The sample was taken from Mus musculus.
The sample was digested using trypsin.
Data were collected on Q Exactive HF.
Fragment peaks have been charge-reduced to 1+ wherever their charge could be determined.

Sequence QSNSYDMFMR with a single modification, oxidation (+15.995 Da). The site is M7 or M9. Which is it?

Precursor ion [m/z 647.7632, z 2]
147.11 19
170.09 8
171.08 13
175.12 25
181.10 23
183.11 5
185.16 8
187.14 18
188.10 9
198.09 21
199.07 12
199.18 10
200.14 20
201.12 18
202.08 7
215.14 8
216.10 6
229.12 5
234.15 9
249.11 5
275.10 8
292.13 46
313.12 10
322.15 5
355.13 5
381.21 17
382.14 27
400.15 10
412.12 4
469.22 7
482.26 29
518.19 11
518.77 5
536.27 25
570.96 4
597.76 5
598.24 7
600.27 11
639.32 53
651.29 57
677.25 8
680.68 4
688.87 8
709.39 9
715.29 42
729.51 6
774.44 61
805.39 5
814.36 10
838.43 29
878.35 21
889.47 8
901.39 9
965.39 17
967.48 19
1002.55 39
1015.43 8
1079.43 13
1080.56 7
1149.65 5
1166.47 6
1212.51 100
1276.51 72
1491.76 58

Agreement with y(2) at 322.15 and y(3) at 469.22 is found for M9 but not for M7. The location is M9: QSNSYDMFM[Oxidation]R.

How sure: almost certain, 99%
Peak identities: y(1) (175.12); a(2) (188.10); b(2)-18 (198.09); b(2)-17 (199.07); b(2) (216.10); b(3)-17 (313.12); y(2) (322.15); b(4)-17 (400.15); y(3) (469.22); y(4)-64 (536.27); y(4) (600.27); y(5)-64 (651.29); b(6)-18 (677.25); y(5) (715.29); y(6)-64 (814.36); y(6) (878.35); y(7)-64 (901.39); y(7) (965.39); y(8)-64 (1015.43); y(8) (1079.43); y(9) (1166.47)